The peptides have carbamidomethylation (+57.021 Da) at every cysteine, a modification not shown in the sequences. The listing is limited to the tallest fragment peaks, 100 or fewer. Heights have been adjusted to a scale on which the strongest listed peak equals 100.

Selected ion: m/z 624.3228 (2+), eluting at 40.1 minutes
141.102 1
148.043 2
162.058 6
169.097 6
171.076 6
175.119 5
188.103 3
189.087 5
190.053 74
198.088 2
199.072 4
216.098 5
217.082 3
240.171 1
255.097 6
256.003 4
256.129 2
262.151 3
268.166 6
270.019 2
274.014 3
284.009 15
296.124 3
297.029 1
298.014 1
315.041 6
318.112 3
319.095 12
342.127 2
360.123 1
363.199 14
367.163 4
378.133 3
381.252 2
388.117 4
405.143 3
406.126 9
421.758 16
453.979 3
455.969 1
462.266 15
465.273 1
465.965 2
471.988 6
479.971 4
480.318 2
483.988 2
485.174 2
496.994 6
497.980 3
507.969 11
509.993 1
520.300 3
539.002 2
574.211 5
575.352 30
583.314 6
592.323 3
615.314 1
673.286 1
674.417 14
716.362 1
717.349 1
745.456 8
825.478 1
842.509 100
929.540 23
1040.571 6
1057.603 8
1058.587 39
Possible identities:
#1 [Carbamyl]-M[Oxidation]QSPAVLVTSR | 0.99
Modifications: carbamylation on the N-terminus and oxidation on M1
Monoisotopic mass: 1246.6340 Da
Error: -2.3 ppm
Intensity explained: 52%
Source protein: HCLS1-binding protein 3 (HS1BP3, Q53T59)
Location: 1-11
Species: Homo sapiens
Neutral mass: 1246.631 Da
Order not fixed by the main ion series: none
Annotated peaks: 141.102 int. PA-CO, 169.097 int. PA, 171.076 int. TS-H2O, 175.119 y1, 188.103 int. QS-CO, 189.087 int. TS, 198.088 int. QS-H2O, 216.098 int. QS, 256.129 int. SPA, 262.151 y2, 268.166 int. PAV, 363.199 y3, 381.252 int. PAVL, 421.758 y8++, 462.266 y4, 465.273 y9++, 480.318 int. PAVLV, 520.300 y10-H2O++, 575.352 y5, 592.323 p-CH4SO++, 615.314 p-H2O++, 674.417 y6, 745.456 y7, 825.478 y8-NH3, 842.509 y8, 929.540 y9, 1040.571 y10-NH3, 1057.603 y10

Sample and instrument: The sample was taken from Homo sapiens. Cleaved with trypsin. Fragmentation technique: HCD.